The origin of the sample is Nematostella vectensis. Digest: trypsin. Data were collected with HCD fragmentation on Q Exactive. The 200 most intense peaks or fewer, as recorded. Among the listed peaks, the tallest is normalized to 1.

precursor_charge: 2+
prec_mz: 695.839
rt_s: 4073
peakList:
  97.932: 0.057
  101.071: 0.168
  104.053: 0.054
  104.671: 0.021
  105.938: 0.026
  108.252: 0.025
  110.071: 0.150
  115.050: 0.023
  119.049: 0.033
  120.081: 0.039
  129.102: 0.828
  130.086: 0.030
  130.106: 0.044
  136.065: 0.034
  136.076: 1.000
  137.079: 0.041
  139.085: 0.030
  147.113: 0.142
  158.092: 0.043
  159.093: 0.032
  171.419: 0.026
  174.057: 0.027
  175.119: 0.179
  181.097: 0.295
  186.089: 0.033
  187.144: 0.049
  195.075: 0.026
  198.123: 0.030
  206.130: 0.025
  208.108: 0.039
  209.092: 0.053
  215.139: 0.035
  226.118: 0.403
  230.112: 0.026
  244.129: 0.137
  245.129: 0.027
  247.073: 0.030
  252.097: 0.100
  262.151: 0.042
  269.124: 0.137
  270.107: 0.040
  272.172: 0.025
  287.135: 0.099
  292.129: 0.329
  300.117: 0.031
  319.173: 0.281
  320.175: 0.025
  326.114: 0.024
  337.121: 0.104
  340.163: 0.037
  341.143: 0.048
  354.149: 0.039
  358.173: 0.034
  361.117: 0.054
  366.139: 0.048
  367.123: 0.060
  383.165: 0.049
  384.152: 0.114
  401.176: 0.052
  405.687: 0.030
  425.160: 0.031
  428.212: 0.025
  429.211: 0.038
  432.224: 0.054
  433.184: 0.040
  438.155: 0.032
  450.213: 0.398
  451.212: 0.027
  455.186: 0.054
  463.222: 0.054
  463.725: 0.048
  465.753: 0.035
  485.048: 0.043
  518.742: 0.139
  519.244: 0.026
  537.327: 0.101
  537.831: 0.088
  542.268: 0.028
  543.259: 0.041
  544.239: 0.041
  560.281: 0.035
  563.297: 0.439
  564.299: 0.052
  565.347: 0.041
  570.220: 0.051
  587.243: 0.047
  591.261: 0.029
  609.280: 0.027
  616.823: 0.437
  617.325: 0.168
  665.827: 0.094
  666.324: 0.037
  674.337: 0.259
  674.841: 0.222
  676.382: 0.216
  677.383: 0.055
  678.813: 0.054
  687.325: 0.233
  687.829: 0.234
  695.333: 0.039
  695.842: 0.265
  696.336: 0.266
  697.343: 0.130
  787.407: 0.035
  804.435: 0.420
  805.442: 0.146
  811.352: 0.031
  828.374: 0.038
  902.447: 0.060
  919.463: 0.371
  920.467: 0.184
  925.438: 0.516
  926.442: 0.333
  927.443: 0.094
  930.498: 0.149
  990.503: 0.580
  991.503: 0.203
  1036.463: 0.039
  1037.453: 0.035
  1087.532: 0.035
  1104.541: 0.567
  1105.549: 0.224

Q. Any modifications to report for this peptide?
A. Yes, it is modified: carbamylation on the N-terminus.

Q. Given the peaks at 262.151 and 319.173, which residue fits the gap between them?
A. The observed gap, 57.022, agrees with the residue mass of glycine (G), 57.021.

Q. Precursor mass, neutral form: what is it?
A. 1389.663 Da. Working: subtract the proton mass 1.00728 from the m/z, then multiply by 2.

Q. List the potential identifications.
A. (carb)-DKNADQIIMGSR
Estimated confidence: 85%
Not ruled out: other (confidence 15%)

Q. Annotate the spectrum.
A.
mz,ion
990.50,y9
1104.54,y10
563.30,y5
616.82,y11^2
804.44,y7
450.21,y4
919.46,y8
319.17,y3
695.84,precursor^2
687.83,precursor-NH3^2 isotope
687.33,precursor-NH3^2
1105.55,y10 isotope
676.38,y6
991.50,y9 isotope
920.47,y8 isotope
175.12,y1
101.07,imm Q
617.33,y11^2 isotope
805.44,y7 isotope
269.12,b2-H2O
384.15,b3-NH3
287.14,b2
902.45,y8-NH3
677.38,y6 isotope
104.05,imm M
455.19,b4-NH3
401.18,b3
564.30,y5 isotope
570.22,b5-NH3
383.17,b3-H2O
587.24,b5
158.09,y1-NH3
262.15,y2
433.18,y4-NH3
270.11,b2-NH3
828.37,b7
429.21,internal KNAD
1087.53,y10-NH3
787.41,y7-NH3
186.09,internal NA
811.35,b7-NH3
405.69,b7-H2O^2
451.21,y4 isotope
428.21,internal ADQI
320.18,y3 isotope

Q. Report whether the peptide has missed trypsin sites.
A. Cleavage did not occur after K2; the total is 1.